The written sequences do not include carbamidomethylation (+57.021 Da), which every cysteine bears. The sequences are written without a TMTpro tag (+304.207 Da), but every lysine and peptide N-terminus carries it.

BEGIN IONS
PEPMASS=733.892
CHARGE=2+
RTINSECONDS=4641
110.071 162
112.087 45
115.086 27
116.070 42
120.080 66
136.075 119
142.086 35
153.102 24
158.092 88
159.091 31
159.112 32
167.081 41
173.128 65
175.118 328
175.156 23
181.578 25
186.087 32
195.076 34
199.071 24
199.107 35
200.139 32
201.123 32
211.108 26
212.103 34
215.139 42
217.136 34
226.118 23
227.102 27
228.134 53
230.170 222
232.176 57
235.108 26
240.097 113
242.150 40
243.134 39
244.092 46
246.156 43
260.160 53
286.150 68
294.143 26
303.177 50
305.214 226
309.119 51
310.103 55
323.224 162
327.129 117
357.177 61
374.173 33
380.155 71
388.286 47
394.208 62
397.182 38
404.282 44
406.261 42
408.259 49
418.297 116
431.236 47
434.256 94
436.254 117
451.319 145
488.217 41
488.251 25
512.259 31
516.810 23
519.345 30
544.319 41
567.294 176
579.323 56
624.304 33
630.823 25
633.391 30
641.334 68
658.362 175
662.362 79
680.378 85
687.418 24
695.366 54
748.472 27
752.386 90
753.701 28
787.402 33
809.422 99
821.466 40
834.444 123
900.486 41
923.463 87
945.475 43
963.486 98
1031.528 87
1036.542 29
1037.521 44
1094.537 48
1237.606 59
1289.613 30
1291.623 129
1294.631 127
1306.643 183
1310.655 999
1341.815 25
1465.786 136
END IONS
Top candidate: MMLENLQQR
Match confidence: very high
Mods: only the fixed ones
Elemental formula: C55[13C]7H108N16[15N]2O18S2
Intensity explained: 29%
Cleavages seen: 8 of 8
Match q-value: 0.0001
Organism: Mus musculus
Order taken from the database: none
Ions assigned: 112.087 = immonium R-NH3; 158.092 = y1-NH3; 175.118 = y1; 286.150 = y2-NH3; 303.177 = y2; 305.214 = cleaved tag; 357.177 = LEN internal; 374.173 = MLE internal; 394.208 = y6(2+); 408.259 = a1; 431.236 = y3; 436.254 = b1; 488.217 = MLEN internal; 544.319 = y4; 567.294 = b2; 641.334 = y5-NH3; 658.362 = y5; 662.362 = b3-H2O; 680.378 = b3; 787.402 = y6; 809.422 = b4; 900.486 = y7; 923.463 = b5; 1031.528 = y8; 1036.542 = b6

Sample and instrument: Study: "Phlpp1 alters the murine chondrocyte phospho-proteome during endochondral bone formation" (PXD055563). Species of origin: Mus musculus. Sample conditions: material: chondrocytes; extract: total protein (unenriched); fraction: 10. Proteolytic enzyme: trypsin. Tandem mass spectra were obtained on Orbitrap Fusion Lumos.